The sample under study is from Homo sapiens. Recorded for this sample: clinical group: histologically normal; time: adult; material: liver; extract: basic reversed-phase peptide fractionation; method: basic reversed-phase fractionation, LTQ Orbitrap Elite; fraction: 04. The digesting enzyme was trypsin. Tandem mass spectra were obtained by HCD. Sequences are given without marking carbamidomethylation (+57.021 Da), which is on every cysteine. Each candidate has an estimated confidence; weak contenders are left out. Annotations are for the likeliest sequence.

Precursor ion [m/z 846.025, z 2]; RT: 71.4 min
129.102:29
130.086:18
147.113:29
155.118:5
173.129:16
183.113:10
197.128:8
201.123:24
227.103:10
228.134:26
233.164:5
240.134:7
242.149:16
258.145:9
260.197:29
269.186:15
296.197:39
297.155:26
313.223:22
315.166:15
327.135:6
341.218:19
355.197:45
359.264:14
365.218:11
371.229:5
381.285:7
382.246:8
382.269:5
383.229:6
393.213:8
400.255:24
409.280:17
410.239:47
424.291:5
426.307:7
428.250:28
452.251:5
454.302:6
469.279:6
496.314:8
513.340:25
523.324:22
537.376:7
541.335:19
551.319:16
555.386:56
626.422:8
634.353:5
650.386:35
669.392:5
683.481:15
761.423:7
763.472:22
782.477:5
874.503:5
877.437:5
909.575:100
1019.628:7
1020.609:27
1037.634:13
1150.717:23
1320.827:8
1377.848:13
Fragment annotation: [(147.11, "y1"), (260.20, "y2"), (359.26, "y3"), (555.39, "y5"), (683.48, "y6"), (909.58, "y8"), (1037.63, "y9"), (1150.72, "y10"), (1320.83, "y12"), (1377.85, "y13"), (201.12, "b2"), (371.23, "b4"), (428.25, "b5"), (541.34, "b6"), (782.48, "b8"), (129.10, "y1-H2O"), (130.09, "y1-NH3"), (1019.63, "y9-H2O"), (1020.61, "y9-NH3"), (183.11, "b2-H2O"), (296.20, "b3-H2O"), (410.24, "b5-H2O"), (523.32, "b6-H2O"), (173.13, "a2"), (400.26, "a5"), (513.34, "a6"), (197.13, "PV internal"), (227.10, "PE internal"), (228.13, "LGG internal"), (240.13, "EK-H2O internal"), (242.15, "LQ internal"), (258.15, "EK internal"), (315.17, "SLGG internal"), (341.22, "LGGL internal"), (355.20, "PEK internal"), (409.28, "PVVL internal"), (424.29, "KPVV internal"), (452.25, "PEKP internal"), (551.32, "PEKPV internal"), (650.39, "PEKPVV internal")]
Ranking:
1. LSLGGLLQPEKPVVLK	99%
Elemental formula: C79H139N19O21
Theoretical neutral mass: 1690.0393 Da
Intensity explained: 80%
Bond coverage: 12 of 15
Organism: Homo sapiens